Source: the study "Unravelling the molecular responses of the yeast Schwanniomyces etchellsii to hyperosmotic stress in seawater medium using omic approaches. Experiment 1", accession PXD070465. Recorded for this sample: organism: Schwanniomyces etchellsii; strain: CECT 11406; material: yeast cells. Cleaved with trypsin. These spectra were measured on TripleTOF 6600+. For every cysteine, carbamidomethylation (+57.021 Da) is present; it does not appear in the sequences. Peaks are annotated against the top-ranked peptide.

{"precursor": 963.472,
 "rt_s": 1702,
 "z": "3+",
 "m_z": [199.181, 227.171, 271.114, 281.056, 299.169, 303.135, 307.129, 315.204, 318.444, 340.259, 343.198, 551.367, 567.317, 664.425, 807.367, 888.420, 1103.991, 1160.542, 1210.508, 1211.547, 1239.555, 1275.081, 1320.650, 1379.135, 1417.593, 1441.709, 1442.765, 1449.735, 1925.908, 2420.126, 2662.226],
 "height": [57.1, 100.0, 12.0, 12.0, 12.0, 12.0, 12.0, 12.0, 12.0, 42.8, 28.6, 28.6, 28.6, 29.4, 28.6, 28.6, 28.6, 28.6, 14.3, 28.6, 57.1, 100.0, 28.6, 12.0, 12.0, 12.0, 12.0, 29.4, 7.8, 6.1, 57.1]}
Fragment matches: y(18)^2 1103.99 | y(19)^2 1160.54 | y(21)^2 1239.56 | y(22)^2 1275.08 | y(23) 2662.23 | b(2) 227.17 | b(3) 340.26 | y(6)-NH3 807.37 | y(24)-H2O^2 1379.14 | a(2) 199.18 | internal IAGT 343.20
Assignment: IIIAGTLETNSPDDEYGFKQEIFCK (tentative)